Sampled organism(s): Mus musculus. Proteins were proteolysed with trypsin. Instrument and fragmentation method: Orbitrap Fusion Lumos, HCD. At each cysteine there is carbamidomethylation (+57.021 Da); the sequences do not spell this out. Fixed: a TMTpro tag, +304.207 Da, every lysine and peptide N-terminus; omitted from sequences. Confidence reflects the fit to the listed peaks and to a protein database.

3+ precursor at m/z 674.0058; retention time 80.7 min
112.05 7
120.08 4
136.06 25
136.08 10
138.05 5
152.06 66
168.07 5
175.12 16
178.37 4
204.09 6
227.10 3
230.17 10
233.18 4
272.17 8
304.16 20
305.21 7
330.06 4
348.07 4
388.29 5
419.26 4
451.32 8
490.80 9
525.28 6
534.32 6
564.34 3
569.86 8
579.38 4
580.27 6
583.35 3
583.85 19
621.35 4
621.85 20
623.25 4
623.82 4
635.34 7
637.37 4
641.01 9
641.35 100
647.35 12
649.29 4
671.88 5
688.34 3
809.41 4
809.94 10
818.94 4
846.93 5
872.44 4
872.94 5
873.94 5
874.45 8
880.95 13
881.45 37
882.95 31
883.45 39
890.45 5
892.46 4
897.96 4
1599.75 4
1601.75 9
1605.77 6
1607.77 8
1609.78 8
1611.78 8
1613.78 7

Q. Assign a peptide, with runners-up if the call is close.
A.
1) NSSTFKS(ph)FEER, probability 90%

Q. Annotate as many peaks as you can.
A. immonium F at 120.08; y1+ at 175.12; y2+ at 304.16; tag ion at 305.21; b1+ at 419.26; y4+ at 580.27; b6++ at 637.37; prec-H3PO4+++ at 641.35; y5-H3PO4+ at 649.29; b7-H3PO4++ at 671.88; b9-H3PO4++ at 809.94; y10+ at 1601.75

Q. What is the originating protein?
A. Tumor protein D53 (Tpd52l1, O54818), residues 143 to 153.

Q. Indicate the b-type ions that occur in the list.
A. b1 and b6.